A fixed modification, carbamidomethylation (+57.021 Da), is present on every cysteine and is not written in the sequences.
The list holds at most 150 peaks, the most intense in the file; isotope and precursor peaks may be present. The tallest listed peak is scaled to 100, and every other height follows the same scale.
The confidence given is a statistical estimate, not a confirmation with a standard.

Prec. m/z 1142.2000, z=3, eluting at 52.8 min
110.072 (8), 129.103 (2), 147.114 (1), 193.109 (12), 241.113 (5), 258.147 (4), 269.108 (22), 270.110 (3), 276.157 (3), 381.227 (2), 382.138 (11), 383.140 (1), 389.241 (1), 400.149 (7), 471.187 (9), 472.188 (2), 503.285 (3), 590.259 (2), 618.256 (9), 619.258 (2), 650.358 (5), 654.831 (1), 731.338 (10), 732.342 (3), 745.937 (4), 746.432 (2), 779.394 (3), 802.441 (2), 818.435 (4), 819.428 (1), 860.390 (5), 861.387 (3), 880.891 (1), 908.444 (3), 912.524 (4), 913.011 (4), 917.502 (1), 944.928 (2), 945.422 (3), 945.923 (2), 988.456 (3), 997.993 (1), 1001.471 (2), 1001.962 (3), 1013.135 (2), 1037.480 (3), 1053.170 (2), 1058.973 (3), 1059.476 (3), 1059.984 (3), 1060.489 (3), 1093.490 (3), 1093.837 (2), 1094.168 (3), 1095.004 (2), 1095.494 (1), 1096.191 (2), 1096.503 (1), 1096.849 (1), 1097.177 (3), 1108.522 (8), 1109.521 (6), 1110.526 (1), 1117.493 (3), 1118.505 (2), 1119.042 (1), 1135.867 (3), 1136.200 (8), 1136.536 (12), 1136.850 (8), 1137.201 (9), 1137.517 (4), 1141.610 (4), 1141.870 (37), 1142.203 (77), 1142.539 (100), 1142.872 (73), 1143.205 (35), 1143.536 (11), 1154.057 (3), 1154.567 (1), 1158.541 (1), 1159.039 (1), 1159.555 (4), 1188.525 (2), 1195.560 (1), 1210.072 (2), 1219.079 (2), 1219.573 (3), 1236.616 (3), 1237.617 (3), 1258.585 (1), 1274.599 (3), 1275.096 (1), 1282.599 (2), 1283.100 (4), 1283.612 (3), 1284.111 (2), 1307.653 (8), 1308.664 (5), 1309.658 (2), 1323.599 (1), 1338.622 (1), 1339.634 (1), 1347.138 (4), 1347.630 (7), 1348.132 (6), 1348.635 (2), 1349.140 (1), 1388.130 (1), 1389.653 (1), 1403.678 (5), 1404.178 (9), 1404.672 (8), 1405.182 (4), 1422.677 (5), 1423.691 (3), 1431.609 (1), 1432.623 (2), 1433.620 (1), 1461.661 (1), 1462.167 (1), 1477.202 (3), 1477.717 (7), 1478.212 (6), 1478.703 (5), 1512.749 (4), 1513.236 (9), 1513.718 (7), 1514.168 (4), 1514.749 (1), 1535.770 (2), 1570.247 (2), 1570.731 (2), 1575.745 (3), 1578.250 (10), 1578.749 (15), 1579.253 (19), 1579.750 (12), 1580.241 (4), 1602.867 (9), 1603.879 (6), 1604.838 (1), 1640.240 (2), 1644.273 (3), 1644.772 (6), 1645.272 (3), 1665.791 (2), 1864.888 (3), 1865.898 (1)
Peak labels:
y1 147.11
y2 276.16
y3 389.24
y4 503.29
y5 650.36
y6 779.39
y7 908.44
y8 1037.48
y9 1108.52
y10 1236.62
y11 1307.65
y12 1422.68
y13 1535.77
y16 1864.89
y20(2+) 1154.06
y22(2+) 1282.60
y23(2+) 1347.14
y24(2+) 1403.68
y25(2+) 1477.20
y27(2+) 1578.25
b2 269.11
b3 400.15
b4 471.19
b5 618.26
b6 731.34
b7 860.39
b8 988.46
b9 1117.49
b10 1188.53
b12 1431.61
b16(2+) 944.93
b17(2+) 1001.47
b18(2+) 1058.97
b20(2+) 1158.54
b22(2+) 1258.59
y1-H2O 129.10
y2-H2O 258.15
y21-NH3(2+) 1210.07
y23-NH3(2+) 1338.62
b3-H2O 382.14
a2 241.11
a5 590.26
p-H2O(3+) 1135.87
p-NH3(3+) 1136.20
p(3+) 1141.87
H immonium 110.07
b2+i 270.11
b3-H2O+i 383.14
b4+i 472.19
b5+i 619.26
b6+i 732.34
b7+i 861.39
b16(2+)+i 945.42
b16(2+)+2i 945.92
b18(2+)+i 1059.48
b18(2+)+2i 1059.98
b18(2+)+3i 1060.49
y9+i 1109.52
y9+2i 1110.53
b9+i 1118.51
p-NH3(3+)+i 1136.54
p(3+)+i 1142.20
p(3+)+2i 1142.54
p(3+)+3i 1142.87
y20(2+)+i 1154.57
b20(2+)+i 1159.04
y10+i 1237.62
y22(2+)+i 1283.10
y22(2+)+2i 1283.61
y22(2+)+3i 1284.11
y11+i 1308.66
y11+2i 1309.66
y23(2+)+i 1347.63
y23(2+)+2i 1348.13
y23(2+)+3i 1348.64
y24(2+)+i 1404.18
y24(2+)+2i 1404.67
y24(2+)+3i 1405.18
y12+i 1423.69
b12+i 1432.62
b12+2i 1433.62
y27(2+)+i 1578.75
y27(2+)+2i 1579.25
y27(2+)+3i 1579.75
y16+i 1865.90
Rank 1: HMMAFIEQEANEKAEEIDAKAEEEFNIEK selected as M+1, probability 90%
Formula: C147H227N37O53S2
Calculated monoisotopic mass: 3422.5646 Da
Share of listed intensity explained: 73%
Precursor neutral mass: 3423.578 Da (M+1 peak)
Order taken from the database: H1-M2, N11-E12, A14-E16

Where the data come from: In terms of species, the sample is from Homo sapiens. Proteins were digested with trypsin. The fragmentation method was HCD.